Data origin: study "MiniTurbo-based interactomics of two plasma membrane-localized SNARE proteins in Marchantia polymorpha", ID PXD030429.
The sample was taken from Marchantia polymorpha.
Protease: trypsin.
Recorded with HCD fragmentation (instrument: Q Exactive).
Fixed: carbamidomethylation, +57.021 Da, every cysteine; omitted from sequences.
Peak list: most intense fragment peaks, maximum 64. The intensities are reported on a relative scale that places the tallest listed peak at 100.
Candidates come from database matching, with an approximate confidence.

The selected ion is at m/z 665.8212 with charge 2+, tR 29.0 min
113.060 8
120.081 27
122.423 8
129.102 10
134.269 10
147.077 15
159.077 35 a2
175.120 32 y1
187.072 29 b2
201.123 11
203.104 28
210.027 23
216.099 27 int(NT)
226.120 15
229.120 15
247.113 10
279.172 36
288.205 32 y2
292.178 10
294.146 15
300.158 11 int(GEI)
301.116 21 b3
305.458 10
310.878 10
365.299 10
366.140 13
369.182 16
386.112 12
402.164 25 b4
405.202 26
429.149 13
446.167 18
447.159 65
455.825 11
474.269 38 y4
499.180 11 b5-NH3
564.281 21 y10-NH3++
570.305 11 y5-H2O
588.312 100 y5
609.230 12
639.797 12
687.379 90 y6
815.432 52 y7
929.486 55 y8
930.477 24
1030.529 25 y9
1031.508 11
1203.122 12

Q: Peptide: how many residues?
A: Residues: 12.

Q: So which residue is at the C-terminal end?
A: Arginine, i.e. R.

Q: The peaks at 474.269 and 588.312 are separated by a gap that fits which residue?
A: The gap comes to 114.043. The residue that fits is asparagine (N), residue mass 114.043.

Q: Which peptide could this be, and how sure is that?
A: DANTNQVNGEIR - secure, 99%

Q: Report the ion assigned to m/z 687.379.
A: For m/z 687.379, the assignment is y6: the last 6 residues (VNGEIR), charge 1+.

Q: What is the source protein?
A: Uncharacterized protein (AXG93_938s1040, A0A176VRJ9), residues 1893 to 1904; the same sequence is also encoded elsewhere (other genes: 1).